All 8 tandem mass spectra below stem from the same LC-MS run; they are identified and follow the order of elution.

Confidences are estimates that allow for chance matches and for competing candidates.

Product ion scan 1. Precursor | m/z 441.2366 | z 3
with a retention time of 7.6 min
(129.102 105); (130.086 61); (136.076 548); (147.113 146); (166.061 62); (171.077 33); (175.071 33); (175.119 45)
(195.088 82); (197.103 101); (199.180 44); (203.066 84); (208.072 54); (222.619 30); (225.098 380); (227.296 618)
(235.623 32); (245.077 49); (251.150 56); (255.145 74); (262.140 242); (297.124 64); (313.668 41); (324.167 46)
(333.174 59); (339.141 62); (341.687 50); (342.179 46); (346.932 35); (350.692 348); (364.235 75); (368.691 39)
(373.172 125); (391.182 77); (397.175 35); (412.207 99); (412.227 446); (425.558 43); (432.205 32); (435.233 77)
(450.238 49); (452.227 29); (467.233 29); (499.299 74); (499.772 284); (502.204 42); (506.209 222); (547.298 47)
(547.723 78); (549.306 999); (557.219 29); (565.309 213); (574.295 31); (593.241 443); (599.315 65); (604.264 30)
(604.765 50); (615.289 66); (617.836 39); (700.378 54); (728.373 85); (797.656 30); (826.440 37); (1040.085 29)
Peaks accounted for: {"y_1 +R": 175.119, "y_4 +LNP": 499.299, "y_7++ +RED": 450.238, "y_8++ +V": 499.772, "y_9++ +V": 549.306, "y_10++ +H": 617.836, "y_10+++": 412.227, "b_2 +SH": 225.098, "b_3 +V": 324.167, "b_7++": 412.207, "b_10++ +LNP": 574.295, "y_2-NH3": 255.145, "a_2": 197.103, "prec-H2O+++": 435.233}
Hits: {"SHVVREDLNPR": "confident, 99%"}
Bond coverage: 6 of 10
Source protein: Extended synaptotagmin-1 (ESYT1, Q9BSJ8)

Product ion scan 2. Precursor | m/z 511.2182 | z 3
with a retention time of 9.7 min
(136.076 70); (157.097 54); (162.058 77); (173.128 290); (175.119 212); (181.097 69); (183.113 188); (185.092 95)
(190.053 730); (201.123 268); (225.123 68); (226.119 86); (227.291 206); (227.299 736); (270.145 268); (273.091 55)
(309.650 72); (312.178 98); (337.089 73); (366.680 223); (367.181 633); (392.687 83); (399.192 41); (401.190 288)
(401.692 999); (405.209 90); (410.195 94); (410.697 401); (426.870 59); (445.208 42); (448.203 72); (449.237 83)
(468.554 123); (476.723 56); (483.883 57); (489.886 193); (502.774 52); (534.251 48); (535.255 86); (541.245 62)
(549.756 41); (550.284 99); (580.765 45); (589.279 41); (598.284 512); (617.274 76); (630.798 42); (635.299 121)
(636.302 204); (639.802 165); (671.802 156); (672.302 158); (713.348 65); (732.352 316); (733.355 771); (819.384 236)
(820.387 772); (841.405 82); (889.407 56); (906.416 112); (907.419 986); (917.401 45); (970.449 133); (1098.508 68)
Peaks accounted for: {"y_1 +R": 175.119, "y_2 +H": 312.178, "y_3 +H": 449.237, "y_3++": 225.123, "y_4 +T": 550.284, "y_5 +Y": 713.348, "y_6 +Q": 841.405, "y_7 +E": 970.449, "y_8 +Q": 1098.508, "y_8++": 549.756, "y_9++ +P": 598.284, "y_9+++": 399.192, "y_10++ +M[Oxidation]": 671.802, "y_10+++": 448.203, "b_1 +[Acetyl]-M[Oxidation]": 190.053, "b_2 +M[Oxidation]": 337.089, "y_7-H2O++": 476.723, "y_8-NH3++": 541.245, "y_9-H2O++": 589.279, "y_10-CH4SO++": 639.802, "b_2-CH4SO": 273.091, "a_1": 162.058, "prec-CH4SO+++": 489.886, "imm(Y)": 136.076, "y_10++ M+1": 672.302}
Hits: {"[Acetyl]-M[Oxidation]M[Oxidation]PQEQYTHHR": "confident, 99%"}
Bond coverage: 10 of 10
Another precursor seems to contribute: ISSPTETER (2+), giving b_2 201.123, y_3 405.209, y_4 534.251, y_5 635.299, y_6 732.352, y_7 819.384, y_8 906.416

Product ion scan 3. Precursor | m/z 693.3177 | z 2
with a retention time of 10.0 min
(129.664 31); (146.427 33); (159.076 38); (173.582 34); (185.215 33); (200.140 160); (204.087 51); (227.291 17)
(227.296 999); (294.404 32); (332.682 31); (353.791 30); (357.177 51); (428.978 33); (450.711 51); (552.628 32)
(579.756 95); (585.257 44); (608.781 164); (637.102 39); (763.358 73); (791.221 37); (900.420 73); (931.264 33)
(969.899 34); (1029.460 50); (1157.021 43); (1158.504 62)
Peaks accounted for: {"y_7": 763.358, "y_8 +H": 900.420, "y_8++": 450.711, "y_9 +E": 1029.460, "y_10 +E": 1158.504, "y_10++": 579.756, "b_3 +NIE": 357.177, "a_2": 200.140}
Hits: {"NIEEHASSDVER": "fairly confident, 90%"}
Bond coverage: 4 of 11
Source protein: Ras-related protein Rab-8B (RAB8B, Q92930)

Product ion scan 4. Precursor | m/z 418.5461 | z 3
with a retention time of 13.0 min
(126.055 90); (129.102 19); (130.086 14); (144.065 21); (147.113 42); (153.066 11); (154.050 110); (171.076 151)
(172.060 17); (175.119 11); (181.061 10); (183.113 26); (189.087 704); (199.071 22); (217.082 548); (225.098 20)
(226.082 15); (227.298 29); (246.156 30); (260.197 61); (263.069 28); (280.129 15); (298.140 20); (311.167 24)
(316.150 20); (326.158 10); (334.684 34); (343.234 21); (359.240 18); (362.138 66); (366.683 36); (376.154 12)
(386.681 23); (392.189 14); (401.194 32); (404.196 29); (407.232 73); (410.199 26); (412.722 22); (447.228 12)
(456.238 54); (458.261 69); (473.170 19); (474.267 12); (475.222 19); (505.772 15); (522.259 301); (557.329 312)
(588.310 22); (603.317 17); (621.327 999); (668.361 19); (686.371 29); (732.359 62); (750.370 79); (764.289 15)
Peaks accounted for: {"y_1 +R": 175.119, "y_2 +A": 246.156, "y_3 +L": 359.240, "y_4 +D": 474.267, "y_5 +N": 588.310, "y_7++ +HV": 412.722, "y_8++ +S": 456.238, "y_9++ +V": 505.772, "b_2-H2O": 226.082}
Hits: {"ENVSHVNDLAR": "fairly confident, 90%"}
Bond coverage: 8 of 10
Source protein: Dystrophin (DMD, P11532)
Another precursor seems to contribute: SEVDM[Oxidation]LK (2+), giving y_1 147.113, b_2 217.082, y_2 260.197, b_3 316.150, y_3 407.232, y_4 522.259, y_5 621.327, y_6 750.370

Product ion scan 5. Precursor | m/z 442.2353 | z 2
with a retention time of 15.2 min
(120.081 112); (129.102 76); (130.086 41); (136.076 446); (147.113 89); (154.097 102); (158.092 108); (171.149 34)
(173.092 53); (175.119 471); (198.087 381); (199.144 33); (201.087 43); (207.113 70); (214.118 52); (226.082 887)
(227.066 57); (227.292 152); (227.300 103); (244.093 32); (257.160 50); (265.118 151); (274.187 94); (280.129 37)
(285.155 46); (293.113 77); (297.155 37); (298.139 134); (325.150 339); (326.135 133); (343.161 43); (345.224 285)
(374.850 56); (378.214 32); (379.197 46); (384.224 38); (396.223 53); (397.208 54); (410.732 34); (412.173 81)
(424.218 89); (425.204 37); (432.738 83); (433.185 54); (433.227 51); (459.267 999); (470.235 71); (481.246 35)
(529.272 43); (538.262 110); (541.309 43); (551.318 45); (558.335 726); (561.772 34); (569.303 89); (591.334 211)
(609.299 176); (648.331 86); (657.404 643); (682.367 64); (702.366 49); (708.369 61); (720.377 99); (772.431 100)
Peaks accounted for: {"y_1 +R": 175.119, "y_2 +V": 274.187, "y_3 +A": 345.224, "y_4 +N": 459.267, "y_5 +V": 558.335, "y_6 +V": 657.404, "y_7 +D": 772.431, "b_2 +[Gln->pyro-Glu]-QD": 227.066, "b_3 +V": 326.135, "b_4 +V": 425.204, "y_1-NH3": 158.092, "y_2-NH3": 257.160, "y_5-NH3": 541.309, "a_3": 298.139, "a_4": 397.208, "prec-H2O++": 433.227, "int(VV-CO)": 171.149, "int(VV)": 199.144, "int(VN)": 214.118, "int(VNA)": 285.155, "int(VVNA)": 384.224}
Hits: {"[Gln->pyro-Glu]-QDVVNAVR": "confident, 99%"}
Bond coverage: 7 of 7
Source protein: Collagen alpha-3(VI) chain (COL6A3, P12111)

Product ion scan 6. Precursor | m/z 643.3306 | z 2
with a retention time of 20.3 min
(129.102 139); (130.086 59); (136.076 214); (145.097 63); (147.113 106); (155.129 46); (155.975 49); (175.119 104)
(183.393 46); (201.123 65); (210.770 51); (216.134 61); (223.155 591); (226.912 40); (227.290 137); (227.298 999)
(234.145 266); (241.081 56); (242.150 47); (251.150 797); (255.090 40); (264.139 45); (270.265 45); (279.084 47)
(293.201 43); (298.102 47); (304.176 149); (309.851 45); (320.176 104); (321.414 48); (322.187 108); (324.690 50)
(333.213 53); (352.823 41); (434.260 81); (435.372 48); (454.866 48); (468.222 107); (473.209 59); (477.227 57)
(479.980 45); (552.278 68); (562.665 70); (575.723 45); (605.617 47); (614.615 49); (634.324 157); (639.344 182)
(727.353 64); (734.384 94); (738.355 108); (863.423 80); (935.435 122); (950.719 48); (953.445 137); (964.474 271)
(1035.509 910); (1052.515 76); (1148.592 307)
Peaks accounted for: {"y_1 +K": 147.113, "y_2 +S": 234.145, "y_3 +V": 333.213, "y_4 +T": 434.260, "y_6 +WN": 734.384, "y_7 +E": 863.423, "y_8 +T": 964.474, "y_9 +A": 1035.509, "y_10 +L": 1148.592, "b_2 +HL": 251.150, "b_3 +A": 322.187, "b_5 +TE": 552.278, "b_6 +W": 738.355, "b_8 +NT": 953.445, "b_8++": 477.227, "b_9 +V": 1052.515, "y_1-H2O": 129.102, "y_1-NH3": 130.086, "y_2-H2O": 216.134, "b_3-H2O": 304.176, "b_8-H2O": 935.435, "b_8-H2O++": 468.222, "a_2": 223.155, "prec-H2O++": 634.324, "int(TV)": 201.123}
Hits: {"HLATEWNTVSK": "confident, 99%"}
Bond coverage: 10 of 10
Source protein: Lysophosphatidic acid receptor 1 (LPAR1, Q92633)

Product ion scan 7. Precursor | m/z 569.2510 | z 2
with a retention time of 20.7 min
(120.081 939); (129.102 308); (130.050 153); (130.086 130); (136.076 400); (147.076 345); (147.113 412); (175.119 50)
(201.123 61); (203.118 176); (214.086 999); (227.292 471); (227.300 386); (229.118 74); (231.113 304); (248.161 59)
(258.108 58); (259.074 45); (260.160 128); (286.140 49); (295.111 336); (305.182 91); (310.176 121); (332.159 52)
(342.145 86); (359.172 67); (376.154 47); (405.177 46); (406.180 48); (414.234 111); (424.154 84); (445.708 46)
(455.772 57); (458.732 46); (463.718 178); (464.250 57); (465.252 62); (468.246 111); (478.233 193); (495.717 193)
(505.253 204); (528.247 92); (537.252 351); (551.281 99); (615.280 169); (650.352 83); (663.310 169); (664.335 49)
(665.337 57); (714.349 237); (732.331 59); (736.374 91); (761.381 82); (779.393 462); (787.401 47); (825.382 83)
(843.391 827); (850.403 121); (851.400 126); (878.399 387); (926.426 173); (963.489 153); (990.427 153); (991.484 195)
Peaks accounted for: {"y_1 +K": 147.113, "y_2 +T": 248.161, "y_3 +G": 305.182, "y_4 +Y": 468.246, "y_5 +M[Oxidation]": 615.280, "y_6 +V": 714.349, "y_7 +E": 843.391, "y_8 +M[Oxidation]": 990.427, "y_8++": 495.717, "b_2 +FM[Oxidation]": 295.111, "b_3 +E": 424.154, "y_1-H2O": 129.102, "y_1-NH3": 130.086, "y_5-CH4SO": 551.281, "y_6-CH4SO": 650.352, "y_7-CH4SO": 779.393, "y_7-H2O": 825.382, "y_8-CH4SO": 926.426, "y_8-CH4SO++": 463.718, "b_2-CH4SO": 231.113, "prec-CH4SO++": 537.252, "int(M[Oxidation]EV)": 376.154, "imm(F)": 120.081, "imm(Y)": 136.076}
Hits: {"FM[Oxidation]EVM[Oxidation]YGTK": "confident, 99%"}
Bond coverage: 8 of 8
Source protein: Endothelin-converting enzyme 1 (ECE1, P42892)
Another precursor seems to contribute: GDLDASVPSM[Oxidation]K (2+), giving b_3 286.140, y_4 478.233, y_6 664.335, y_8 850.403

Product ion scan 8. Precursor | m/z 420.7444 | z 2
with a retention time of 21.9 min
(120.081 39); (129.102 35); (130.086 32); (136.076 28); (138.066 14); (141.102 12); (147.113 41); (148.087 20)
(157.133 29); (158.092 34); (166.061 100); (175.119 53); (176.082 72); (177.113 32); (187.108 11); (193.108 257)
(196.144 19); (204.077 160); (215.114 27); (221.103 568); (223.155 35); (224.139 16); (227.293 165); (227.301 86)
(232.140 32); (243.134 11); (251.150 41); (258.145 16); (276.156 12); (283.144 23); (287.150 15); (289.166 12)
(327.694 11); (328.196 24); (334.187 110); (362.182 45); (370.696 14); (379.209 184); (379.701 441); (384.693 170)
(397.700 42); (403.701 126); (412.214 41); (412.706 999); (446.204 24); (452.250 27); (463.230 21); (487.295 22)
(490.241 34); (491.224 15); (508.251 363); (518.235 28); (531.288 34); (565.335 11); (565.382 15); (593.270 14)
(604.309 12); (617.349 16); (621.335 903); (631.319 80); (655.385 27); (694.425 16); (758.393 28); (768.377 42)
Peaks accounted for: {"y_1 +K": 147.113, "y_2 +E": 276.156, "b_4": 452.250, "b_5 +L": 565.335, "y_1-H2O": 129.102, "y_1-NH3": 130.086, "y_2-H2O": 258.145, "y_6-NH3": 694.425}
Hits: {"EPKPLEK": "fairly confident, 90%"}
Bond coverage: 3 of 6
Source protein: DnaJ homolog subfamily C member 12 (DNAJC12, Q9UKB3)

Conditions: The sample originates from Homo sapiens. Digest: trypsin. Acquisition details: instrument Orbitrap Exploris 480, fragmentation HCD.